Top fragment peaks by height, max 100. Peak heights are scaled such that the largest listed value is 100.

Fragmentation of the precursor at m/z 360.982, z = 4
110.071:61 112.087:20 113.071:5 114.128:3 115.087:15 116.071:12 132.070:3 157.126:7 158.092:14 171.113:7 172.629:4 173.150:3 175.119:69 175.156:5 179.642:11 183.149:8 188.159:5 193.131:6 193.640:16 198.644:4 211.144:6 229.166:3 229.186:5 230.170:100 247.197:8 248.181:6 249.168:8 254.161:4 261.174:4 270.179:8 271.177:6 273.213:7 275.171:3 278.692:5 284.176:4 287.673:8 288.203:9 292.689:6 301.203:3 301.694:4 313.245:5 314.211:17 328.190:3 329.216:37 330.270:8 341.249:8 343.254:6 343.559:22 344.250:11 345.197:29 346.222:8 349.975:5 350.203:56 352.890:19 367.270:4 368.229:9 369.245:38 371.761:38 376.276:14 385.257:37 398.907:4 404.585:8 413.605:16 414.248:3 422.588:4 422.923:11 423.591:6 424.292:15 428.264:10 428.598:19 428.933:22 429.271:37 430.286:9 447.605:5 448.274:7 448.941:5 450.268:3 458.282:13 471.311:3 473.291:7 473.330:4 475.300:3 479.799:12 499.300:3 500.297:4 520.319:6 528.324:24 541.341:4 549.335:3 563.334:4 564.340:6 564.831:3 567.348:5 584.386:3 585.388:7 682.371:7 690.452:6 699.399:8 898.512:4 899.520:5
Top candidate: (tmt)-RPTDK(tmt)PLR, 99%
Modified residues: a TMT 6/10/11-plex tag on the N-terminus and a TMT 6/10/11-plex tag on K5; Bonds covered: 7 of 7; Precursor neutral mass: 1439.899 Da; Peptide ends: one end was not made by the enzyme; Residues whose order the peaks leave open: none
Assigned peaks: 112.09 = immonium R-NH3, 158.09 = y1-NH3, 175.12 = y1, 193.13 = y3++, 193.64 = b1++, 230.17 = whole tag, 271.18 = y2-NH3, 284.18 = b3-NH3++, 288.20 = y2, 292.69 = b3++, 350.20 = b4++, 352.89 = b5+++, 368.23 = y3-NH3, 371.76 = y4++, 385.26 = y3, 429.27 = y5++, 479.80 = y6++, 520.32 = b5-NH3++, 528.32 = y7++, 567.35 = b3-NH3, 682.37 = b4-NH3, 699.40 = b4

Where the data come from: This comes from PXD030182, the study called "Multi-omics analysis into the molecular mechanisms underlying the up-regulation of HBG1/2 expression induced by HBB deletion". Material from Homo sapiens was analysed. The study asks how homozygous knockout of HBB in the human erythroid progenitor cell line HUDEP2 leads to up-regulation of HBG1/2 (fetal globin). Wild-type and HBB-knockout cells (three biological replicates each) were compared by ATAC-seq, RNA-seq, TMT-labelled proteomics and TiO2-enriched phosphoproteomics. Conditions of this sample: strain: HUDEP2; material: cells; mixed conditions: wild type and HBB knockout. Proteolysis: trypsin. Tandem mass spectra were obtained on LTQ Orbitrap by means of HCD fragmentation.